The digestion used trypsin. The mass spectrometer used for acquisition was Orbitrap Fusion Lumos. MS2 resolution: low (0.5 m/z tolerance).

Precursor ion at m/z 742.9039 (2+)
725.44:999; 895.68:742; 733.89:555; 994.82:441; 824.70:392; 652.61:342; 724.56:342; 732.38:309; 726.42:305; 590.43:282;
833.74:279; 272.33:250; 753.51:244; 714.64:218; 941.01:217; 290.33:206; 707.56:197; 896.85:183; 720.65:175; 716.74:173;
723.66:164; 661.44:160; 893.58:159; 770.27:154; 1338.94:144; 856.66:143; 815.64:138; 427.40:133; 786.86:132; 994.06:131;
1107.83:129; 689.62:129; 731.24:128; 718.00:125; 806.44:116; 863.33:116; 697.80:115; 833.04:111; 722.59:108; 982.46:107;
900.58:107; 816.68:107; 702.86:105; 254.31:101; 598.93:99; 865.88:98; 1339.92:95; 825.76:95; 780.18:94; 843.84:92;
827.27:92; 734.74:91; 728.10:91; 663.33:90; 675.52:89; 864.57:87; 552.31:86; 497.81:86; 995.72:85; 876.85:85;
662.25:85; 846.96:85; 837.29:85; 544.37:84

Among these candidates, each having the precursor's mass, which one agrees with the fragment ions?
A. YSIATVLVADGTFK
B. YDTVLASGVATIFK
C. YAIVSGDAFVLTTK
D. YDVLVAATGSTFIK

Answer: D (YDVLVAATGSTFIK). Matches (b and y ions) = 2 for A, 4 for B, 2 for C and 12 for D.

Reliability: 99%
Peak annotations: 590.43 b5, 652.61 y6, 661.44 b6, 662.25 b6 isotope, 714.64 b7-H2O, 732.38 b7, 733.89 parent-H2O²⁺, 753.51 y7, 815.64 b8-H2O, 824.70 y8, 825.76 y8 isotope, 833.74 b8, 895.68 y9, 896.85 y9 isotope, 994.82 y10, 995.72 y10 isotope, 1107.83 y11, 1338.94 b13, 1339.92 b13 isotope